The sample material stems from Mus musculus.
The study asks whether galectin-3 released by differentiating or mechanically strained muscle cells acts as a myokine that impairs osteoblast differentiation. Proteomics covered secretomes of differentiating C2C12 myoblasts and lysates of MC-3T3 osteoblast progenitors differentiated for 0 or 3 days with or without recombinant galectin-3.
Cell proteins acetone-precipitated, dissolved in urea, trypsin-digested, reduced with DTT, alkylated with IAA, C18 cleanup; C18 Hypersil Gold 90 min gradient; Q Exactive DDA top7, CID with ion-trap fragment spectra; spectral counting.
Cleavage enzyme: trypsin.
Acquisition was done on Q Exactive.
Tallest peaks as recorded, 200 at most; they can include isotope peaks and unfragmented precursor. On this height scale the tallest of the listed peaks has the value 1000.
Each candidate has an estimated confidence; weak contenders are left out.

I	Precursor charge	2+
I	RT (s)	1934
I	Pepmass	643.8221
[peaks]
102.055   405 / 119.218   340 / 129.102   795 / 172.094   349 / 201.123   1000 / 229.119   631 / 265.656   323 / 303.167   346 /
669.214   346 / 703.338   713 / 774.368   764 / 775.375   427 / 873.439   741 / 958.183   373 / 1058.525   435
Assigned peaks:
703.338  y6
774.368  y7
873.439  y8
1058.525  y10
229.119  b2
201.123  a2
102.055  imm. E
775.375  y7 13C
Sequences that fit:
- DLGQVAAQEAER, 90%
Mods: none
Calculated monoisotopic mass: 1285.6262 Da
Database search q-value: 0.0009
Organism: Mus musculus
Measured neutral mass: 1285.630 Da
Stretches of unproven order: D1-L2, G3-Q4, A7-R12